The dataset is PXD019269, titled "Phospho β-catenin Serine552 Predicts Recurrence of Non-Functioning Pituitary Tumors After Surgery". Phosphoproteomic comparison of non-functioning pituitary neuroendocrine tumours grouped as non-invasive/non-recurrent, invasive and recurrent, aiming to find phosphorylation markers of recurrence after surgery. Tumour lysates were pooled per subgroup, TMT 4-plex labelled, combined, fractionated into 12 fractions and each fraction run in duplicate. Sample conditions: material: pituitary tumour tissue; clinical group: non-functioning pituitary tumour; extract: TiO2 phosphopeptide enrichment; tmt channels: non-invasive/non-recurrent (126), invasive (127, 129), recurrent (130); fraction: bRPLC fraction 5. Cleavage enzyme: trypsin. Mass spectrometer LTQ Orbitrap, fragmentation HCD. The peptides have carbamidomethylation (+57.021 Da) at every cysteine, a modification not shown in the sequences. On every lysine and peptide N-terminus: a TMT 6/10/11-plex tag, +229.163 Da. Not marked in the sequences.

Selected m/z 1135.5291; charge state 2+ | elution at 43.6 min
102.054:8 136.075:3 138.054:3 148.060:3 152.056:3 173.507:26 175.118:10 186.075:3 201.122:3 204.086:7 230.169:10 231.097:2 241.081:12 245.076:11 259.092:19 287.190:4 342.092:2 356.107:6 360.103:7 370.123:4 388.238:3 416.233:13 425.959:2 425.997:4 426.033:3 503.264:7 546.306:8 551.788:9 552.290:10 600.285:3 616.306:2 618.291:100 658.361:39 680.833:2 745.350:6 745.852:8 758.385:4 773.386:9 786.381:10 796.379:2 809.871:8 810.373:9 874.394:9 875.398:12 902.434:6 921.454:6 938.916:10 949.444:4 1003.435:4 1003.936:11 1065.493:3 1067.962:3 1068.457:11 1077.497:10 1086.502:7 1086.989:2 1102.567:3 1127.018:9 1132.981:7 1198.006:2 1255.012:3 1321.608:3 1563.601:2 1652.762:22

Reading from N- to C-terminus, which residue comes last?
R, that is, arginine.

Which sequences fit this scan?
GESDPAYQQYQ[Deamidated]DAANNLR - 0.98

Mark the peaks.
175.118 (y1); 658.361 (y6); 773.386 (y7); 902.434 (y8); 1065.493 (y9); 1321.608 (y11); 1652.762 (y14); 287.190 (b1); 416.233 (b2); 503.264 (b3); 618.291 (b4); 786.381 (b6); 949.444 (b7); 1077.497 (b8); 875.398 (y15-H2O²⁺); 600.285 (b4-H2O); 388.238 (a2); 758.385 (a6); 921.454 (a7); 1127.018 (prec-NH3²⁺); 245.076 (internal Q[Deamidated]D); 102.054 (imm E); 136.075 (imm Y); 230.169 (cleaved tag)

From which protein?
Protein disulfide-isomerase A4 (PDIA4, P13667), residues 314 to 331.

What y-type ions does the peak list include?
y1, y6, y7, y8, y9, y11 and y14.

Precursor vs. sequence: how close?
The m/z calculates to 1135.5298, so the error is -0.6 ppm.